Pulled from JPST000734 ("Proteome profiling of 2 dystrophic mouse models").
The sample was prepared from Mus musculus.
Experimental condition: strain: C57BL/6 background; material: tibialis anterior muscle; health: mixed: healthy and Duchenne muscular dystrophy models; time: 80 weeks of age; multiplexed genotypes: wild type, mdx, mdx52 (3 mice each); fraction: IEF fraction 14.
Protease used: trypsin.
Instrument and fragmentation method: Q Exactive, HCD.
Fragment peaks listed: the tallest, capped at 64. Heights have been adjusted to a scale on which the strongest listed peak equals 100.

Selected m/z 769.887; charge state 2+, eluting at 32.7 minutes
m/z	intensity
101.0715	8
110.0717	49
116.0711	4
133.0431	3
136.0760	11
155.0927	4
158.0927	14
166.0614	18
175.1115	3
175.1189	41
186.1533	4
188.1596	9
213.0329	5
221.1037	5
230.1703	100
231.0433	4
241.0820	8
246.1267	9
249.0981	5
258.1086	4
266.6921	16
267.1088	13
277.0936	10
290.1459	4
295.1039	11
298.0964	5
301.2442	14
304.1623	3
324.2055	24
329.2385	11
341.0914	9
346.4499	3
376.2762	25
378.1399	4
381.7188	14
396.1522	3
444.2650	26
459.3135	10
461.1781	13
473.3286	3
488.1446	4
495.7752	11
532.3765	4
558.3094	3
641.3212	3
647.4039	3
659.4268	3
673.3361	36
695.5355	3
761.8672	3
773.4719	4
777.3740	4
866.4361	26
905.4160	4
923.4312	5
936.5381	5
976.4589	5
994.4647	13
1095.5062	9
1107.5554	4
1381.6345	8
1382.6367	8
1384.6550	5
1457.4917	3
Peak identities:
* 230.1703 = tag ion
* 175.1189 = y1
* 673.3361 = b4
* 866.4361 = y7
* 444.2650 = b2
* 158.0927 = y1-NH3
* 301.2442 = a1
* 994.4647 = b7
* 136.0760 = imm(Y)
* 329.2385 = b1
* 1095.5062 = y9
* 101.0715 = imm(Q)
* 923.4312 = b6
* 976.4589 = b7-H2O
* 1107.5554 = b8
* 905.4160 = b6-H2O
* 304.1623 = y2
* 558.3094 = b3
Peptide matches: {"[+229.1629]-VDNDYSALQER": "99%"}
Modified residues: a TMT 6/10/11-plex tag on the N-terminus; Calculated monoisotopic mass: 1537.7575 Da; Matched intensity: 47%; Bond coverage: 9 of 10; Protein: Unconventional prefoldin RPB5 interactor (Uri1, Q3TLD5); Protein positions: 52-62; Taxon: Mus musculus